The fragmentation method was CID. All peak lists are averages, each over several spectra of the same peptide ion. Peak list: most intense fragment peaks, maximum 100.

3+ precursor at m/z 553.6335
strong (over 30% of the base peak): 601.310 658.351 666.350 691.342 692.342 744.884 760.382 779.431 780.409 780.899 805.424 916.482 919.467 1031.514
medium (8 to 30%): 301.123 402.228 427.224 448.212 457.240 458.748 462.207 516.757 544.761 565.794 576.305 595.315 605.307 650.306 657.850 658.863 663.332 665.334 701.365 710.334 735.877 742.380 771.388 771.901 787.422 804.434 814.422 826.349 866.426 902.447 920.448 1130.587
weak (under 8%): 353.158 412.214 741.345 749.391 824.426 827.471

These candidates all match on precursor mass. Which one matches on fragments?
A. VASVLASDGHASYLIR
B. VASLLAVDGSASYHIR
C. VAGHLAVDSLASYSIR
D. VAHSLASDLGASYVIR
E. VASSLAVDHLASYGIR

Answer: E
The matched b and y ions number 7 for A, 3 for B, 2 for C, 4 for D and 13 for E.

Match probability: 99%
What each peak is:
m/z 458.75: y8++
m/z 565.79: y10++
m/z 576.31: b12++
m/z 595.32: y5
m/z 601.31: y11++
m/z 666.35: y6
m/z 701.37: y13++
m/z 735.88: y14-H2O++
m/z 744.88: y14++
m/z 771.39: y15-H2O++
m/z 771.90: y15-NH3++
m/z 779.43: y7
m/z 780.41: y15++
m/z 780.90: y15++ isotope
m/z 916.48: y8
m/z 1031.51: y9
m/z 1130.59: y10